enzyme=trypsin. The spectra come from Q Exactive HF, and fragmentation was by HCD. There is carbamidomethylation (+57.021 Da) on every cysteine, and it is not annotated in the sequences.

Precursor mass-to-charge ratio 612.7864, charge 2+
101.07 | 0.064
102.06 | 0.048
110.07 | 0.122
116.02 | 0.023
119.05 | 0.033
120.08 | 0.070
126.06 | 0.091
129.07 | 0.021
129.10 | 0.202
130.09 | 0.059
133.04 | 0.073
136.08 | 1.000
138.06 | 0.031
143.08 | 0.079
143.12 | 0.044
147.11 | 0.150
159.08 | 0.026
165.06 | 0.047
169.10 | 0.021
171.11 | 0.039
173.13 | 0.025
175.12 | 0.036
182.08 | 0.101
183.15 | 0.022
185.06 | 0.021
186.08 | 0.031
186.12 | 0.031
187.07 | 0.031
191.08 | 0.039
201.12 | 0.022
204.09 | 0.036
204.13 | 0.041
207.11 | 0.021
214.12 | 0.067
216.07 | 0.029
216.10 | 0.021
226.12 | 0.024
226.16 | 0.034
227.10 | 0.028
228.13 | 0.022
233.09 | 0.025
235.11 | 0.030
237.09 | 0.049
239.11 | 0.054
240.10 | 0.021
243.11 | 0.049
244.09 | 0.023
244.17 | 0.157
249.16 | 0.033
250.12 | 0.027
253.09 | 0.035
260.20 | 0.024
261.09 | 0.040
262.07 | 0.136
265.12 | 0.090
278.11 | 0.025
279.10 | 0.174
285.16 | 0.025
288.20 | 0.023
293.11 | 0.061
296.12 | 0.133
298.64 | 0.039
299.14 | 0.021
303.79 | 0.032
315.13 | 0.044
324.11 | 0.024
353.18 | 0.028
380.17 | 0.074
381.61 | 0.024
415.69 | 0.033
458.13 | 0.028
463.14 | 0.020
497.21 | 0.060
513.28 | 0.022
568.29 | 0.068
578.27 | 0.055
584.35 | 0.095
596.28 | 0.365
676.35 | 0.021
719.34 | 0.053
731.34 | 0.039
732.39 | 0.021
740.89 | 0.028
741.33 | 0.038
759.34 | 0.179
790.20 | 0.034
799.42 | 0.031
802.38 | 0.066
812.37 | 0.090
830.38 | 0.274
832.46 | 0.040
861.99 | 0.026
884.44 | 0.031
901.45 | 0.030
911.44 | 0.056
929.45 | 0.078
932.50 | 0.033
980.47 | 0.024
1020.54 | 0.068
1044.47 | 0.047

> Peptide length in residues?
Its length is 11 residues.

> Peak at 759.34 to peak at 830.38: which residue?
The gap amounts to 71.04; the matching residue is alanine (A) at residue mass 71.04.

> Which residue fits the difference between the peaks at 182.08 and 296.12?
The gap comes to 114.04. The residue that fits is asparagine (N), residue mass 114.04.

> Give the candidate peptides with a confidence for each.
HTGSNVYAVNY (confidence 0.98)

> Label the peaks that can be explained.
immonium H = 110.07 | immonium Y = 136.08 | int(AV-CO) = 143.12 | int(TG) = 159.08 | int(AV) = 171.11 | y1+ = 182.08 | int(NV-CO) = 186.12 | int(YA-CO) = 207.11 | int(NV) = 214.12 | int(YA) = 235.11 | b2+ = 239.11 | y2-H2O+ = 278.11 | y2-NH3+ = 279.10 | int(AVN) = 285.16 | y2+ = 296.12 | b6++ = 298.64 | b7++ = 380.17 | b8++ = 415.69 | b5+ = 497.21 | a6+ = 568.29 | b6-H2O+ = 578.27 | b6+ = 596.28 | a7+ = 731.34 | b7-H2O+ = 741.33 | b7+ = 759.34 | a8+ = 802.38 | b8-H2O+ = 812.37 | b8+ = 830.38 | a9+ = 901.45 | b9-H2O+ = 911.44 | b9+ = 929.45

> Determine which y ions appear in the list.
y1 and y2.

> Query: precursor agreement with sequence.
Theory gives m/z 612.7858; the error is then +0.9 ppm.